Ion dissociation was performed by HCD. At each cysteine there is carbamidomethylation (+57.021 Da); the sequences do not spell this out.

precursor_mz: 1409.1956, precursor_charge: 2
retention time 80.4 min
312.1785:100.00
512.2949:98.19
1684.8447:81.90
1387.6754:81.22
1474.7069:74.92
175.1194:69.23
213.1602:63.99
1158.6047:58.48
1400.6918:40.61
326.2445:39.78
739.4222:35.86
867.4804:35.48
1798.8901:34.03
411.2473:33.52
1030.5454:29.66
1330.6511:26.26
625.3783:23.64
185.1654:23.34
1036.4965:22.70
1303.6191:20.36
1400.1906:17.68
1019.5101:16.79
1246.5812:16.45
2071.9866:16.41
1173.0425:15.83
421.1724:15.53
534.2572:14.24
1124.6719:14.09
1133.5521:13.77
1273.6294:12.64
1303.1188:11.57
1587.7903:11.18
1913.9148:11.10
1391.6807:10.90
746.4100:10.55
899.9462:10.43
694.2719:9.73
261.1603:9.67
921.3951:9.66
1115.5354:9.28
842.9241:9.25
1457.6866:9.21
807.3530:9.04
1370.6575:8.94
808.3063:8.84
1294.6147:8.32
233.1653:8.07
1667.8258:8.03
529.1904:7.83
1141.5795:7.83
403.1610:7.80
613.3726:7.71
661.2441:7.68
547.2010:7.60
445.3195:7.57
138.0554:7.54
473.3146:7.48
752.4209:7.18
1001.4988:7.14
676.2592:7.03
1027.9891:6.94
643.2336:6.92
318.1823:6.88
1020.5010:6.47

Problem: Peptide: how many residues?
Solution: 26 residues.

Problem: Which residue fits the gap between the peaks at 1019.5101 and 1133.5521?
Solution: Gap of 114.0420 observed, consistent with residue mass 114.0429 for asparagine (N).

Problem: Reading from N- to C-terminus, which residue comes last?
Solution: Arginine, R.

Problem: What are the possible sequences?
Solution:
#1 LVLFGTDGTDNPLSGGDQYQNITVHR	0.99

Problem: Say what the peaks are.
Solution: y2 at 312.1785 | y4 at 512.2949 | y15 at 1684.8447 | y12 at 1387.6754 | y13 at 1474.7069 | y1 at 175.1194 | b2 at 213.1602 | y9 at 1158.6047 | precursor-NH3²⁺ at 1400.6918 | b3 at 326.2445 | y6 at 739.4222 | y7 at 867.4804 | y16 at 1798.8901 | y3 at 411.2473 | y8 at 1030.5454 | y11 at 1330.6511 | y5 at 625.3783 | a2 at 185.1654 | y19²⁺ at 1036.4965 | y24²⁺ M+1 at 1303.6191 | precursor-H2O²⁺ at 1400.1906 | b10 at 1019.5101 | y23²⁺ at 1246.5812 | y19 at 2071.9866 | y22²⁺ at 1173.0425 | int FGTD at 421.1724 | b11 at 1133.5521 | y10 at 1273.6294 | y24²⁺ at 1303.1188 | y14 at 1587.7903 | y17 at 1913.9148 | b7 at 746.4100 | y16²⁺ at 899.9462 | int LF at 261.1603 | b11-H2O at 1115.5354 | y15²⁺ at 842.9241 | y13-NH3 at 1457.6866 | y12-NH3 at 1370.6575 | y24-NH3²⁺ at 1294.6147 | int LF-CO at 233.1653 | y15-NH3 at 1667.8258 | y9-NH3 at 1141.5795 | b6-H2O at 613.3726 | a4 at 445.3195 | b4 at 473.3146 | b10-H2O at 1001.4988 | y19-NH3²⁺ at 1027.9891 | int LFG at 318.1823

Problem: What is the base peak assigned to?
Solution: The ion y2 accounts for m/z 312.1785: the last 2 residues (HR), charge 1+.